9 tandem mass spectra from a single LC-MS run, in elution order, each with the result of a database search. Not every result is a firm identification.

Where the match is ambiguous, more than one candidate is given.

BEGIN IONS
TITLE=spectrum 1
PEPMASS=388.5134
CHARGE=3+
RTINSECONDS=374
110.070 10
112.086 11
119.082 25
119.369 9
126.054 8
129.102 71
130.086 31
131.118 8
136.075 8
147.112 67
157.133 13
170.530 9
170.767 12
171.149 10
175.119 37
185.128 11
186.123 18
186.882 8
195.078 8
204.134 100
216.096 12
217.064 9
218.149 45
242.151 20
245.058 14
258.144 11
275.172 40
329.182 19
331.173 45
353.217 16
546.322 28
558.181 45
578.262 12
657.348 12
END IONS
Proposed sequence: unassigned
Measured neutral mass: 1162.518 Da

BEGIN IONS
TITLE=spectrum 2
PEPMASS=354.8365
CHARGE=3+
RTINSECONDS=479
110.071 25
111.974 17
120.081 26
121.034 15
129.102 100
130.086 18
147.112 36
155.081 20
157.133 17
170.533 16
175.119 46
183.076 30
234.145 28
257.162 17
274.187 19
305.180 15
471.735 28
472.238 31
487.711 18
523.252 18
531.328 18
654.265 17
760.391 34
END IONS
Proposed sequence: none found
Measured neutral mass: 1061.488 Da

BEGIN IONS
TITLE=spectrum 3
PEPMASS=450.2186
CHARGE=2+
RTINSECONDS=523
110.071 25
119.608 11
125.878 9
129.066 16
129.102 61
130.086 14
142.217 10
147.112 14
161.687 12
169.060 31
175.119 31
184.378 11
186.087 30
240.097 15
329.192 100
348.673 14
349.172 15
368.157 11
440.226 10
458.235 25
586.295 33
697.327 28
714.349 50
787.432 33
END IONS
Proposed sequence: GQQQEPGR (highly likely, 90%)
Precursor error: -3.4 ppm | Source protein: Bromodomain adjacent to zinc finger domain protein 1A (BAZ1A, Q9NRL2) | Organism: Homo sapiens | Measured neutral mass: 898.423 Da
Peak annotations:
| m/z | ion |
|---|---|
| 169.060 | b2-NH3 |
| 175.119 | y1 |
| 186.087 | b2 |
| 329.192 | y3 |
| 348.673 | y6-H2O 2+ |
| 440.226 | y4-H2O |
| 458.235 | y4 |
| 586.295 | y5 |
| 697.327 | y6-NH3 |
| 714.349 | y6 |

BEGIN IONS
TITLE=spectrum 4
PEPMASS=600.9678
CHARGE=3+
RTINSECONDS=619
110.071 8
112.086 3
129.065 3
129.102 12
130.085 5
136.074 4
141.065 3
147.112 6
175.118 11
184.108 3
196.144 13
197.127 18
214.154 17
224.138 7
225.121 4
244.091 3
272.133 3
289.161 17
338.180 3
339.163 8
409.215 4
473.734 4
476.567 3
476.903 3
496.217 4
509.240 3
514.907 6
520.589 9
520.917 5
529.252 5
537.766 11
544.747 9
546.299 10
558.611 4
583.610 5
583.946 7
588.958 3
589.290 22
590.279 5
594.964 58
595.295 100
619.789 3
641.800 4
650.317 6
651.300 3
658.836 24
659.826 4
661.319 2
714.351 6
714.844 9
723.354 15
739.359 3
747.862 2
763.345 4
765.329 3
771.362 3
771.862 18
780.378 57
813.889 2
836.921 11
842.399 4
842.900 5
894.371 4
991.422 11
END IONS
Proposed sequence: unidentified
Measured neutral mass: 1799.882 Da

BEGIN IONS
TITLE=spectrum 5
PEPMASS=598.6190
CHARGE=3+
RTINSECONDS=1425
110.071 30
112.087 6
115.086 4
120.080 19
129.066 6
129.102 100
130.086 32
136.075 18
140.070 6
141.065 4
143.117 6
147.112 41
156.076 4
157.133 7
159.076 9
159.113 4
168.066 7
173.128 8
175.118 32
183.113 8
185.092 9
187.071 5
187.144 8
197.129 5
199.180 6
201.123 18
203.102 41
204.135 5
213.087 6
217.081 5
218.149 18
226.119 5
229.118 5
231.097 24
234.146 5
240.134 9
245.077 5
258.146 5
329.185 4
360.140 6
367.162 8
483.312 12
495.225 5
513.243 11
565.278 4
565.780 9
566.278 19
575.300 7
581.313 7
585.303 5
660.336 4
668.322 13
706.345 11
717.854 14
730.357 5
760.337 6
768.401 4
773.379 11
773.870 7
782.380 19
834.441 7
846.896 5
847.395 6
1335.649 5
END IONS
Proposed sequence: TEEVDEEKKMVEEAK (almost certain, 99%)
Precursor error: -2.7 ppm | Source protein: Tyrosine-protein kinase BAZ1B (BAZ1B, Q9UIG0) | Organism: Homo sapiens | Measured neutral mass: 1792.835 Da
Peak annotations:
| m/z | ion |
|---|---|
| 129.102 | y1-H2O |
| 130.086 | y1-NH3 |
| 147.112 | y1 |
| 201.123 | y2-NH3 |
| 203.102 | a2 |
| 213.087 | b2-H2O |
| 218.149 | y2 |
| 231.097 | b2 |
| 329.185 | y3-H2O |
| 360.140 | b3 |
| 575.300 | y5 |
| 668.322 | y11 2+ |
| 706.345 | y6 |
| 717.854 | y12 2+ |
| 773.379 | y13-H2O 2+ |
| 773.870 | y13-NH3 2+ |
| 782.380 | y13 2+ |
| 834.441 | y7 |
| 846.896 | y14 2+ |
| 847.395 | y14 2+ isotope |
| 1335.649 | y11 |

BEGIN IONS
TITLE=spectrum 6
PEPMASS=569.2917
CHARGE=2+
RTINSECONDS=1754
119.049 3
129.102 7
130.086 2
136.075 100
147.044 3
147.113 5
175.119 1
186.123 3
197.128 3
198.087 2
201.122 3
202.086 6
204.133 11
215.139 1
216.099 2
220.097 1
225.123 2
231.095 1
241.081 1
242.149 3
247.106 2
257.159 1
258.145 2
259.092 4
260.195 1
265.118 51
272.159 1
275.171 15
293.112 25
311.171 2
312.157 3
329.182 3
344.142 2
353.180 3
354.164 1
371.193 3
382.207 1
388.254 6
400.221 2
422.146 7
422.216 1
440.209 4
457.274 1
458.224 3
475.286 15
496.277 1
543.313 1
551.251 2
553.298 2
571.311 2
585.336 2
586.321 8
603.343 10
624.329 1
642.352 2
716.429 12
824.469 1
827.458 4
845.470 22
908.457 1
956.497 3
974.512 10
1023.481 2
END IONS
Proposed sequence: YEELQSLAGK (almost certain, 98%)
Precursor error: -2.2 ppm | Source protein: Keratin, type II cytoskeletal 8 (KRT8, P05787) | Organism: Homo sapiens | Measured neutral mass: 1136.569 Da
Peak annotations:
| m/z | ion |
|---|---|
| 129.102 | y1-H2O |
| 130.086 | y1-NH3 |
| 136.075 | imm. Y |
| 147.113 | y1 |
| 186.123 | y2-H2O |
| 198.087 | int(QS-H2O) |
| 201.122 | int(SL) |
| 204.133 | y2 |
| 216.099 | int(QS) |
| 231.095 | int(EE-CO) |
| 241.081 | int(EE-H2O) |
| 242.149 | int(LQ) |
| 257.159 | y3-H2O |
| 258.145 | y3-NH3 |
| 259.092 | int(EE) |
| 265.118 | a2 |
| 272.159 | int(SLA) |
| 275.171 | y3 |
| 293.112 | b2 |
| 311.171 | int(LQS-H2O) |
| 329.182 | int(LQS) |
| 353.180 | int(ELQ-H2O) |
| 371.193 | int(ELQ) |
| 388.254 | y4 |
| 400.221 | int(QSLA) |
| 457.274 | y5-H2O |
| 458.224 | int(ELQS) |
| 475.286 | y5 |
| 585.336 | y6-H2O |
| 586.321 | y6-NH3 |
| 603.343 | y6 |
| 716.429 | y7 |
| 827.458 | y8-H2O |
| 845.470 | y8 |
| 956.497 | y9-H2O |
| 974.512 | y9 |

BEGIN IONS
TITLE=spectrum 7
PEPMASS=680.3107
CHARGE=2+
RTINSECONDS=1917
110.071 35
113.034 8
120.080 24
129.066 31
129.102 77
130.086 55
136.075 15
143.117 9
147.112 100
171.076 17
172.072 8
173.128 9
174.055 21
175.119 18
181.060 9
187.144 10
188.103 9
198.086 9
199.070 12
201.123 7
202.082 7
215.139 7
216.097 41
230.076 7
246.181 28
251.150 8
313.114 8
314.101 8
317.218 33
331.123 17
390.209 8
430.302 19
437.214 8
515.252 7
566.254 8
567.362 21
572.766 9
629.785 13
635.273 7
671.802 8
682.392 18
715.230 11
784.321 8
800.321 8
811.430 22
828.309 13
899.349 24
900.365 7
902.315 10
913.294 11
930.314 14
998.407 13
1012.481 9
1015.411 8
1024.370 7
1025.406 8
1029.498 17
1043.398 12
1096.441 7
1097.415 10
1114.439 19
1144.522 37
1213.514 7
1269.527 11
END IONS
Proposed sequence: no confident match
Measured neutral mass: 1358.607 Da

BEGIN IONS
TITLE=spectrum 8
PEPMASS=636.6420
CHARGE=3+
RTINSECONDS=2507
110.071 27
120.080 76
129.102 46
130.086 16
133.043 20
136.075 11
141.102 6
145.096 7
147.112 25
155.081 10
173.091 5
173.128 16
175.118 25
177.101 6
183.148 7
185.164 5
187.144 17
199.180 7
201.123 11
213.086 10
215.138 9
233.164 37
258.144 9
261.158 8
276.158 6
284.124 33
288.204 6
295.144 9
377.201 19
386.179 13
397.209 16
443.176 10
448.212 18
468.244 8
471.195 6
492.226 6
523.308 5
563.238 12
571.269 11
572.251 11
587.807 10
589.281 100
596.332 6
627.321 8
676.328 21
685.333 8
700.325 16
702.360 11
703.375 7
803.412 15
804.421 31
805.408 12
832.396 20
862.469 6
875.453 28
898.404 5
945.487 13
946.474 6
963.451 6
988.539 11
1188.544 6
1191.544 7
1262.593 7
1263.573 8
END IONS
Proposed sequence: unassigned
Measured neutral mass: 1906.904 Da

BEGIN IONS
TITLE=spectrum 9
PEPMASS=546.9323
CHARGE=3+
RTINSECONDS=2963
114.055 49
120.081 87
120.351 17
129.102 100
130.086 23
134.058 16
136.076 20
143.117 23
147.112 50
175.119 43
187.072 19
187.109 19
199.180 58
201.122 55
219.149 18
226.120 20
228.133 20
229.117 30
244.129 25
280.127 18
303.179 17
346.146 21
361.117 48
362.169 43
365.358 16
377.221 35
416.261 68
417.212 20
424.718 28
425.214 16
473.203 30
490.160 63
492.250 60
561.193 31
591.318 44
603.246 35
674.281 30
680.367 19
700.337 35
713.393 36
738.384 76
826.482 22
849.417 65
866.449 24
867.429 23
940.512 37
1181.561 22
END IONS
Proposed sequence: C[+71.0371]GEEIAVQFVDMVK (highly likely, 90%)
Source protein: D-3-phosphoglycerate dehydrogenase (PHGDH, O43175) | Organism: Homo sapiens | Measured neutral mass: 1637.775 Da
Peak annotations:
| m/z | ion |
|---|---|
| 120.081 | imm. F |
| 129.102 | y1-H2O |
| 130.086 | y1-NH3 |
| 147.112 | y1 |
| 187.072 | int(GE) |
| 228.133 | int(VQ) |
| 346.146 | int(VDM) |
| 361.117 | b3 |
| 362.169 | int(FVD) |
| 377.221 | y3 |
| 424.718 | y7-H2O 2+ |
| 425.214 | y7-NH3 2+ |
| 490.160 | b4 |
| 492.250 | y4 |
| 591.318 | y5 |
| 603.246 | b5 |
| 674.281 | b6 |
| 738.384 | y6 |
| 849.417 | y7-NH3 |
| 866.449 | y7 |

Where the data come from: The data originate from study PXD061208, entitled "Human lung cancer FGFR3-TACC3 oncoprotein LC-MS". The sample derives from Homo sapiens. The study looks for interaction partners that may mediate oncogenesis driven by the FGFR3-TACC3 fusion in lung cancer. FLAG immunoprecipitates from A549 cells expressing FGFR3 or one of two FGFR3-TACC3 fusion variants (FTS, FTL) were analysed by label-free quantitative proteomics. Sample conditions: strain: A549; material: cell lysate immunoprecipitate; genotype: FGFR3 overexpression; extract: anti-FLAG immunoprecipitation. Peptides were generated by digestion with trypsin. Acquired on Orbitrap Exploris 480 with HCD.